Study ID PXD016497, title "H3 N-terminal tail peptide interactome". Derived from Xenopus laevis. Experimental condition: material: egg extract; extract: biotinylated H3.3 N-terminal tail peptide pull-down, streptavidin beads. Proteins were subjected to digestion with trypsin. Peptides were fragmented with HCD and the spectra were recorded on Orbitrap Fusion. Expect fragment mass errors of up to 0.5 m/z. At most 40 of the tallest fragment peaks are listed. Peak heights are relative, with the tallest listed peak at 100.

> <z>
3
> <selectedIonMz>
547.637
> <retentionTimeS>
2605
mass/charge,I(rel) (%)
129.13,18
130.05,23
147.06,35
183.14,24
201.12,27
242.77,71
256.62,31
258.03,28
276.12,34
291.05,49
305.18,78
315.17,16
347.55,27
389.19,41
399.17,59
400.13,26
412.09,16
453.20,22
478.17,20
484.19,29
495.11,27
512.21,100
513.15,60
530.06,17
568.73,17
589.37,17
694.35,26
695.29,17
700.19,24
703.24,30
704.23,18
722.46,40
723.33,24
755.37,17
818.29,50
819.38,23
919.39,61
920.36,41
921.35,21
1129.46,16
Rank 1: NQRIPLTDNSLIEK (firm, 99%)
Chemical formula: C70H121N21O24; Explained intensity: 69%; Bond coverage: 11 of 13; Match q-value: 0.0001; Residues whose order the peaks leave open: N1-Q2, S10-L11
Assignments: 147.06 = y1, 276.12 = y2, 389.19 = y3, 589.37 = y5, 703.24 = y6, 818.29 = y7, 919.39 = y8, 1129.46 = y10, 700.19 = y12(2+), 399.17 = b3, 512.21 = b4, 256.62 = b4(2+), 305.18 = b5(2+), 722.46 = b6, 412.09 = b7(2+), 129.13 = y1-H2O, 130.05 = y1-NH3, 258.03 = y2-H2O, 495.11 = b4-NH3, 694.35 = a6, 484.19 = a4 or y4-H2O, 755.37 = y13-NH3(2+) or y13-H2O(2+), 704.23 = y6 M+1, 723.33 = b6 M+1, 819.38 = y7 M+1, 920.36 = y8 M+1